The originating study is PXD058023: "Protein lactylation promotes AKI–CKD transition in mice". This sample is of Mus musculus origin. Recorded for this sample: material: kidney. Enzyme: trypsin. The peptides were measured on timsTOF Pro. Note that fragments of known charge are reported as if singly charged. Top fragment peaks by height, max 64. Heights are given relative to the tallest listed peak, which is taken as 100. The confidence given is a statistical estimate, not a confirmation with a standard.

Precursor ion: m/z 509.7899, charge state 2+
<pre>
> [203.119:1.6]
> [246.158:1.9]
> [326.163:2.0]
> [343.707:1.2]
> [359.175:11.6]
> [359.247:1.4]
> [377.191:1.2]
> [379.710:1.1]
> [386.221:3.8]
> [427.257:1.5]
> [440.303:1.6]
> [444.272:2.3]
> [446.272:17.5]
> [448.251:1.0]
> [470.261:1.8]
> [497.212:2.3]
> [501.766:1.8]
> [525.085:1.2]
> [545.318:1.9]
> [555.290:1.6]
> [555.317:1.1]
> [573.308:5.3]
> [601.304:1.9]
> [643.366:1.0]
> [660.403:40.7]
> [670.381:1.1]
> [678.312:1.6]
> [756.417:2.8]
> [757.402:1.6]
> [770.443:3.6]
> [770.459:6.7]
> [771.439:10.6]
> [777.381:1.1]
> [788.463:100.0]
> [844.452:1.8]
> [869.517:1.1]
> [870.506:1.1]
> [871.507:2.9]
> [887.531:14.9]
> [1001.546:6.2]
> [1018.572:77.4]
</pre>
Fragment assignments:
a2 203.119
y2 246.158
b3 359.175
y3 359.247
y6-NH3²⁺ 386.221
y7²⁺ 444.272
y4 446.272
b4-H2O 555.290
b4 573.308
y5 660.403
y6-H2O 770.459
y6-NH3 771.439
y6 788.463
b7 844.452
y7-H2O 869.517
y7-NH3 870.506
y7 887.531
p 1018.572
Candidates, best first: {"MVQK(+86.04)SLAR": 0.90}
Theoretical neutral mass: 1017.5641 Da | Share of listed intensity explained: 87% | Cleavages seen: 7 of 7 | Protein's organism: Mus musculus | Precursor neutral mass: 1017.565 Da